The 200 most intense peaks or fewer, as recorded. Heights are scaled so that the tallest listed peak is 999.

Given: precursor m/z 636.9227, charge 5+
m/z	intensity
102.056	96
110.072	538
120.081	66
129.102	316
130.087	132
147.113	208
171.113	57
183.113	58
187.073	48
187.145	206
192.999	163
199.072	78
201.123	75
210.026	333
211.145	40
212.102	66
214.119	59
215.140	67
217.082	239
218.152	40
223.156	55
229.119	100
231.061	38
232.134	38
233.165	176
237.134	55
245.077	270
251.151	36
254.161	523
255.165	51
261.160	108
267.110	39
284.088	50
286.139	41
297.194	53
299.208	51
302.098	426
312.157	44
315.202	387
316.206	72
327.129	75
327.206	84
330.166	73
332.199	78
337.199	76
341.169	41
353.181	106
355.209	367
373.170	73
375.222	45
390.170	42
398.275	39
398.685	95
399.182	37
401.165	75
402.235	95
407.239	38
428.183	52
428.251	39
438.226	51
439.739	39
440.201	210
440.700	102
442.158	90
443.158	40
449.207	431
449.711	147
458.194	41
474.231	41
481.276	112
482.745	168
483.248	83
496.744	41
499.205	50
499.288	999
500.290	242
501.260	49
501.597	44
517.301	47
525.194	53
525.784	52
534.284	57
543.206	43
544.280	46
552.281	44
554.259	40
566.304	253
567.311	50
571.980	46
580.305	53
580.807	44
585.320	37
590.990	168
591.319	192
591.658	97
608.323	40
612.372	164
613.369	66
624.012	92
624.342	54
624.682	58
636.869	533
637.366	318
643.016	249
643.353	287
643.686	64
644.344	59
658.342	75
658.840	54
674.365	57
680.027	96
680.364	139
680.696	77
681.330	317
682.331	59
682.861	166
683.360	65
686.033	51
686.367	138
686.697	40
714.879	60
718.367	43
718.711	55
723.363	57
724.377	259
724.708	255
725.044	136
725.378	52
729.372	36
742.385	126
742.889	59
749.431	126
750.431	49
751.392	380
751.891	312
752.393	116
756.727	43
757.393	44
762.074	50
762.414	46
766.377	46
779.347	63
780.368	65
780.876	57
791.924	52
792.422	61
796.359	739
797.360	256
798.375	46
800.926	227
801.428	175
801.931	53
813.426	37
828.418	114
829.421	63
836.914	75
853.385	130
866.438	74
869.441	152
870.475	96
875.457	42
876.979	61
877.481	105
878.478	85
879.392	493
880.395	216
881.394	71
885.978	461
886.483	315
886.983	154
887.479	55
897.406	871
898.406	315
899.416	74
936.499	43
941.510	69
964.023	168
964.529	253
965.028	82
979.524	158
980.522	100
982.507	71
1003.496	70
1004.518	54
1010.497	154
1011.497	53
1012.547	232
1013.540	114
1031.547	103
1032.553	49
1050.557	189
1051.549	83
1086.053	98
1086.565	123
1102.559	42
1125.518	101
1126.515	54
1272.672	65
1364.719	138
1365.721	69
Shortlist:
1. RPTPNDDTLDEGVGLVHSNIATEHIPSPAK, 0.99
PTMs: none
Chemical formula: C136H218N40O48
Mass error: -2.4 ppm
Matched intensity: 75%
Bonds covered: 25 of 29
Taxon: Homo sapiens
Observed mass: 3179.577 Da
Annotated peaks: {"147.113": "y1", "218.152": "y2", "315.202": "y3", "402.235": "y4", "499.288": "y5", "612.372": "y6", "749.431": "y7", "375.222": "y7^2", "439.739": "y8^2", "979.524": "y9", "1050.557": "y10", "525.784": "y10^2", "1364.719": "y13", "682.861": "y13^2", "751.392": "y14^2", "501.260": "y14^3", "800.926": "y15^2", "534.284": "y15^3", "571.980": "y16^3", "885.978": "y17^2", "590.990": "y17^3", "624.012": "y18^3", "964.023": "y19^2", "643.016": "y19^3", "686.033": "y20^3", "1086.053": "y21^2", "724.377": "y21^3", "762.074": "y22^3", "254.161": "b2", "355.209": "b3", "566.304": "b5", "681.330": "b6", "341.169": "b6^2", "796.359": "b7", "398.685": "b7^2", "897.406": "b8", "449.207": "b8^2", "1010.497": "b9", "1125.518": "b10", "129.102": "y1-H2O", "130.087": "y1-NH3", "201.123": "y2-NH3", "297.194": "y3-H2O", "481.276": "y5-H2O", "742.385": "y14-H2O^2", "791.924": "y15-H2O^2", "876.979": "y17-H2O^2", "237.134": "b2-NH3", "337.199": "b3-H2O", "390.170": "b7-NH3^2", "879.392": "b8-H2O", "440.201": "b8-H2O^2", "496.744": "b9-H2O^2", "554.259": "b10-H2O^2", "171.113": "internal GL", "187.073": "internal EG", "187.145": "internal TL-CO", "199.072": "internal DT-H2O", "211.145": "internal IP", "212.102": "internal PN", "214.119": "internal GVG", "215.140": "internal TL", "217.082": "internal DT", "223.156": "internal HI-CO", "229.119": "internal LD", "231.061": "internal DD", "245.077": "internal DE", "251.151": "internal HI", "267.110": "internal EH", "284.088": "internal DEG-H2O", "286.139": "internal EGV", "302.098": "internal DEG", "312.157": "internal DTL-H2O", "327.129": "internal PND", "330.166": "internal DTL", "353.181": "internal PSPA", "401.165": "internal DEGV", "407.239": "internal GLVH", "442.158": "internal PNDD", "543.206": "internal PNDDT", "102.056": "Imm-E", "110.072": "Imm-H", "255.165": "b2+i", "316.206": "y3+i", "440.700": "b8-H2O^2+i", "443.158": "internal PNDD+i", "449.711": "b8^2+i", "500.290": "y5+i", "501.597": "y14^3+i", "567.311": "b5+i", "591.319": "y17^3+i", "591.658": "y17^3+2i", "624.342": "y18^3+i", "624.682": "y18^3+2i", "643.353": "y19^3+i", "643.686": "y19^3+2i", "682.331": "b6+i", "683.360": "y13^2+i", "724.708": "y21^3+i", "725.044": "y21^3+2i", "725.378": "y21^3+3i", "742.889": "y14-H2O^2+i", "750.431": "y7+i", "751.891": "y14^2+i", "752.393": "y14^2+2i", "762.414": "y22^3+i", "792.422": "y15-H2O^2+i", "797.360": "b7+i", "801.428": "y15^2+i", "801.931": "y15^2+2i", "877.481": "y17-H2O^2+i", "880.395": "b8-H2O+i", "881.394": "b8-H2O+2i", "886.483": "y17^2+i", "886.983": "y17^2+2i", "887.479": "y17^2+3i", "898.406": "b8+i", "899.416": "b8+2i", "964.529": "y19^2+i", "965.028": "y19^2+2i", "980.522": "y9+i", "1011.497": "b9+i", "1126.515": "b10+i", "1365.721": "y13+i"}

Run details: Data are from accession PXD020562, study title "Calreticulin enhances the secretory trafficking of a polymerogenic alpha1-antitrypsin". The sample derives from Homo sapiens. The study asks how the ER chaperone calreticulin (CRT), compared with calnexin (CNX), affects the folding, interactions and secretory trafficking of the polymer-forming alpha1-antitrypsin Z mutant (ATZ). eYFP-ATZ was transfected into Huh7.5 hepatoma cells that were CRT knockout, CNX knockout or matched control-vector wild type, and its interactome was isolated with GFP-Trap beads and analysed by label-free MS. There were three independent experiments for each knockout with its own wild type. Sample details: strain: Huh7.5; material: hepatoma cells; treatment: transfected with eYFP-ATZ; extract: GFP-Trap pull-down of eYFP-ATZ. Protease used: trypsin. Which fragmentation method? HCD.